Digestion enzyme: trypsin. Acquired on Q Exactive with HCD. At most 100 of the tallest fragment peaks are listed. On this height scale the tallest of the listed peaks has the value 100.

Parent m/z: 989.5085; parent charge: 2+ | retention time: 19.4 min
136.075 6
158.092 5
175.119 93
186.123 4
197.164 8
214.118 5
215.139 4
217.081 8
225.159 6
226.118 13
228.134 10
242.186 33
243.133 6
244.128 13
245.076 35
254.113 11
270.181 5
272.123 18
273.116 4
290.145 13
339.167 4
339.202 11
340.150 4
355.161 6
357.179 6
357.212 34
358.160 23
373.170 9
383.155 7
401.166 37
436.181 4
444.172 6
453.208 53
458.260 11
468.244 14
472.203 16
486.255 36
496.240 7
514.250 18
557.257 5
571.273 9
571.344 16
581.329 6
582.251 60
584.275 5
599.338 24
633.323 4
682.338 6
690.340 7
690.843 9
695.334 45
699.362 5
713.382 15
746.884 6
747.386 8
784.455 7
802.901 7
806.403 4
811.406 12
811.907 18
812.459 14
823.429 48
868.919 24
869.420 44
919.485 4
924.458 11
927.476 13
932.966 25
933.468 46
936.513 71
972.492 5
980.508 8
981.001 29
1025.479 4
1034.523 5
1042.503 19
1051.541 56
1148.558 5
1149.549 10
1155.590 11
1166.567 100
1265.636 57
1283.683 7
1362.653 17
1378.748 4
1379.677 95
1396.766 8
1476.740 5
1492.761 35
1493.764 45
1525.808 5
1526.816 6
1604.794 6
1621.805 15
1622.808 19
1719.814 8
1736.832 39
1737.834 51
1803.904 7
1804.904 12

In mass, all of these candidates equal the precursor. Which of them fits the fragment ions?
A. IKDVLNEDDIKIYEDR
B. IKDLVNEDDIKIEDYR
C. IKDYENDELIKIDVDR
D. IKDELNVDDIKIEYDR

Answer: D, IKDELNVDDIKIEYDR. Matched b and y ion counts: 22 for A, 23 for B, 10 for C and 32 for D.

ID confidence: confident, 99%
Peak assignments:
| m/z | ion |
|---|---|
| 175.119 | y_1 +R |
| 290.145 | y_2 +D |
| 453.208 | y_3 +Y |
| 582.251 | y_4 +E |
| 695.334 | y_5 +I |
| 823.429 | y_6 +K |
| 936.513 | y_7 +I |
| 1051.541 | y_8 +D |
| 1166.567 | y_9 +D |
| 1265.636 | y_10 +V |
| 633.323 | y_10++ |
| 1379.677 | y_11 +N |
| 690.340 | y_11++ |
| 1492.761 | y_12 +L |
| 746.884 | y_12++ |
| 1621.805 | y_13 +E |
| 811.406 | y_13++ |
| 1736.832 | y_14 +D |
| 868.919 | y_14++ |
| 932.966 | y_15++ +K |
| 242.186 | b_2 +IK |
| 357.212 | b_3 +D |
| 486.255 | b_4 +E |
| 599.338 | b_5 +L |
| 713.382 | b_6 +N |
| 927.476 | b_8 +VD |
| 1042.503 | b_9 +D |
| 1155.590 | b_10 +I |
| 1283.683 | b_11 +K |
| 1396.766 | b_12 +I |
| 1525.808 | b_13 +E |
| 1803.904 | b_15 +YD |
| 158.092 | y_1-NH3 |
| 273.116 | y_2-NH3 |
| 436.181 | y_3-NH3 |
| 806.403 | y_6-NH3 |
| 919.485 | y_7-NH3 |
| 1034.523 | y_8-NH3 |
| 1148.558 | y_9-H2O |
| 1149.549 | y_9-NH3 |
| 1362.653 | y_11-NH3 |
| 1719.814 | y_14-NH3 |
| 924.458 | y_15-NH3++ |
| 225.159 | b_2-NH3 |
| 339.202 | b_3-H2O |
| 468.244 | b_4-H2O |
| 581.329 | b_5-H2O |
| 1025.479 | b_9-NH3 |
| 1378.748 | b_12-H2O |
| 458.260 | a_4 |
| 571.344 | a_5 |
| 980.508 | p-H2O++ |
| 981.001 | p-NH3++ |
| 186.123 | int NV-CO |
| 214.118 | int NV |
| 215.139 | int EL-CO |
| 217.081 | int DE-CO |
| 228.134 | int LN |
| 243.133 | int EL |
| 244.128 | int KD |
| 245.076 | int DE |
| 339.167 | int ELN-H2O |
| 340.150 | int DEL-H2O |
| 355.161 | int KDE-H2O |
| 357.179 | int ELN |
| 358.160 | int DEL |
| 373.170 | int KDE |
| 444.172 | int NVDD |
| 472.203 | int DELN |
| 136.075 | Imm-Y |
| 690.843 | y_11++ M+1 |
| 747.386 | y_12++ M+1 |
| 811.907 | y_13++ M+1 |
| 869.420 | y_14++ M+1 |
| 933.468 | y_15++ M+1 |
| 1493.764 | y_12 M+1 |
| 1526.816 | b_13 M+1 |
| 1622.808 | y_13 M+1 |
| 1737.834 | y_14 M+1 |
| 1804.904 | b_15 M+1 |